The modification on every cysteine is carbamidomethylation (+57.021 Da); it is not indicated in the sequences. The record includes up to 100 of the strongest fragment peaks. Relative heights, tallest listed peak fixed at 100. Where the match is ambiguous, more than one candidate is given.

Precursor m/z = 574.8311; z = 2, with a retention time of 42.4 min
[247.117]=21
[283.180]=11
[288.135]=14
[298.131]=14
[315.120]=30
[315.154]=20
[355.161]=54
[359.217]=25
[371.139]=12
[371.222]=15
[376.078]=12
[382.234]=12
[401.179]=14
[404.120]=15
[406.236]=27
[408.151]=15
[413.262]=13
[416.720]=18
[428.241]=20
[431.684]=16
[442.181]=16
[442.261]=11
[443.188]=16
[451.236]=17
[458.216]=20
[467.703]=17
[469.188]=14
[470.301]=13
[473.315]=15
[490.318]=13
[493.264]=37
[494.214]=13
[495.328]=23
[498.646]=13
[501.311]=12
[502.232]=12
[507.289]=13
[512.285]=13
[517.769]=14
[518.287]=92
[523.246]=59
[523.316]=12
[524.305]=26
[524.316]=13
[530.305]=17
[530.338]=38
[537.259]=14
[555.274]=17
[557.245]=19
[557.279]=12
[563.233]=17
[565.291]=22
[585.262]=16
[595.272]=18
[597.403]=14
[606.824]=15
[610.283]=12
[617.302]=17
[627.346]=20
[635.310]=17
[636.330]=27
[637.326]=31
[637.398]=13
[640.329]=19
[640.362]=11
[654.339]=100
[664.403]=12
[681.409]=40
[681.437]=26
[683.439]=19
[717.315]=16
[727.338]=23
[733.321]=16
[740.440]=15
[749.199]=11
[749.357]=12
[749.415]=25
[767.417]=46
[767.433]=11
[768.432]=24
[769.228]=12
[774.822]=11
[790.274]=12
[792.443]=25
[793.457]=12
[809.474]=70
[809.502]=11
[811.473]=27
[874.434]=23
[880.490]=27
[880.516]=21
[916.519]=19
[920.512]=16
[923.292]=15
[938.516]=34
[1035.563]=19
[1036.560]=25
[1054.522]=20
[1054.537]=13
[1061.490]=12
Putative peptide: IPEQSVLLLH
Estimated confidence: secure, 99%
Molecular formula: C53H89N13O15
Bonds covered: 8 of 9
Measured neutral mass: 1147.648 Da
Peptide ends: one end was not made by the enzyme
Order not shown by the fragments: L9-H10
Explained peaks: 382.234: y3; 495.328: y4; 518.287: y9++; 537.259: b5-H2O; 555.274: b5; 636.330: b6-H2O; 637.326: b6-NH3; 654.339: b6; 681.437: y6; 749.415: b7-H2O; 767.433: b7; 792.443: y7-NH3; 809.474: y7; 880.516: b8; 920.512: y8-H2O; 938.516: y8; 1035.563: y9

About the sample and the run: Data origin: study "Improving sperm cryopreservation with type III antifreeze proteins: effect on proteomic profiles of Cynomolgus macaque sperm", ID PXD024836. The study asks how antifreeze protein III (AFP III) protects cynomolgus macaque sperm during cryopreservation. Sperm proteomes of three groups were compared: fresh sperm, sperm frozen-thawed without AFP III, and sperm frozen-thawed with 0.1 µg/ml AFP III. The sample: organism: Macaca fascicularis; material: sperm. Enzyme: trypsin. These spectra were measured on timsTOF Pro.